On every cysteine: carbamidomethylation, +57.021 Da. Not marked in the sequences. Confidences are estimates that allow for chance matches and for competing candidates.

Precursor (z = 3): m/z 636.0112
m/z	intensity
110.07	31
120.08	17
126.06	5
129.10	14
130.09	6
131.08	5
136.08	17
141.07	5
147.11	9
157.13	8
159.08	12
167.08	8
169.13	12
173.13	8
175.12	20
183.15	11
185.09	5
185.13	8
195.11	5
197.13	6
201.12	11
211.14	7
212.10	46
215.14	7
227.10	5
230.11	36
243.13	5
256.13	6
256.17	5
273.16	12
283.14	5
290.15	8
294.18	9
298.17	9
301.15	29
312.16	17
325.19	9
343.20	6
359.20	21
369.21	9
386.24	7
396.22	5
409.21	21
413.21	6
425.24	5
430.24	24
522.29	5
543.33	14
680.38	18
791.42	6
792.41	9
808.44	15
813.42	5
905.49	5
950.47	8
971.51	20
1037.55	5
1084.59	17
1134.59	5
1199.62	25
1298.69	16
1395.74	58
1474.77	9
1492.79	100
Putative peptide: ASAALPPVDLYQHLAPSR, probability 99%
Molecular formula: C86H136N24O25
Calculated monoisotopic mass: 1905.0108 Da
Error: +0.5 ppm
Observed mass: 1905.012 Da
Order not fixed by the main ion series: A1-S2, P16-S17
Interpreted peaks: 175.12 y1, 359.20 y3, 430.24 y4, 543.33 y5, 680.38 y6, 808.44 y7, 971.51 y8, 1084.59 y9, 1199.62 y10, 1298.69 y11, 1395.74 y12, 1492.79 y13, 159.08 b2, 230.11 b3, 301.15 b4, 413.21 y4-17, 791.42 y7-17, 1474.77 y13-18, 141.07 b2-18, 212.10 b3-18, 283.14 b4-18, 396.22 b5-18, 131.08 a2, 273.16 a4, 157.13 internal-AL-28, 167.08 internal-PS-18, 169.13 internal-PV-28, 183.15 internal-LP-28, 185.09 internal-PS, 185.13 internal-AL, 195.11 internal-PP, 197.13 internal-PV, 211.14 internal-LP, 256.13 internal-APS, 256.17 internal-AAL, 294.18 internal-PPV, 312.16 internal-PVD, 343.20 internal-SAAL, 369.21 internal-LAPS, 409.21 internal-PPVD, 425.24 internal-PVDL, 522.29 internal-PPVDL, 110.07 imm(H), 136.08 imm(Y)

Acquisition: Species in the dataset: Spodoptera frugiperda and Trichoplusia ni. Conditions of this sample: strain: Sf21; material: cells; extract: tryptic peptides, high pH reversed-phase prefractionated; method: MaxQuant Andromeda peak list, HCD FTMS. Protein cleavage by trypsin. Fragment peaks have been charge-reduced to 1+ wherever their charge could be determined.